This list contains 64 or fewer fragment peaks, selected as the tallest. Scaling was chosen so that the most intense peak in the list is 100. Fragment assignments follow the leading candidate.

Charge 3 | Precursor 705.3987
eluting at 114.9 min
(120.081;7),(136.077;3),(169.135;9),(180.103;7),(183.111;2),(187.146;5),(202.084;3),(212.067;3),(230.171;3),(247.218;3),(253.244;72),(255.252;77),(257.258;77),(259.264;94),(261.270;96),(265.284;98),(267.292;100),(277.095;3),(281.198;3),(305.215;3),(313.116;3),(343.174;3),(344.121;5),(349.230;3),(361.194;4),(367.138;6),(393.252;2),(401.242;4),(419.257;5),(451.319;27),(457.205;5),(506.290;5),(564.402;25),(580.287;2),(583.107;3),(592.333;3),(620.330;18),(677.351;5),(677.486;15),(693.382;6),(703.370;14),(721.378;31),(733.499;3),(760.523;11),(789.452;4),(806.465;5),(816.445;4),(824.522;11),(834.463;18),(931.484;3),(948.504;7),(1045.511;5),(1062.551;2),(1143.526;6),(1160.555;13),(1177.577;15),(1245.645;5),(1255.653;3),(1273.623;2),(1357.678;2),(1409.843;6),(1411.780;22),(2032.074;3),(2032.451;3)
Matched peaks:
305.215: whole tag
344.121: NND internal
419.257: b1
451.319: y1
457.205: LNND internal
506.290: b2
564.402: y2
592.333: a3
620.330: b3
677.486: y3
693.382: a4
703.370: b4-18
721.378: b4
760.523: y4-64
806.465: a5
816.445: b5-18
824.522: y4
834.463: b5
931.484: b6-17
948.504: b6
1062.551: b7
1160.555: b8-17
1177.577: b8
1273.623: b9-17
Possible identities:
1. (tmtpro)-NSNTLNNDIM(ox)LIK(tmtpro): confident, 99%
Elemental formula: C78[13C]14H158N20[15N]4O29S
Matched intensity: 25%
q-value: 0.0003
From protein: Serine protease 1 (PRSS1, P00760)
Observed mass: 2113.174 Da
Cleavage: one end was not made by the enzyme
Order taken from the database: none

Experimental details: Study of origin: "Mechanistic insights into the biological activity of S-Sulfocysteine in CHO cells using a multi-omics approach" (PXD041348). The sample was sourced from Cricetulus griseus. Conditions of this sample: run type: fraction series; strain: CHO-K1 GS; material: cells; extract: tryptic peptides, high pH reversed-phase fraction; fraction: fraction 3. The digesting enzyme was trypsin. The instrument was timsTOF Pro.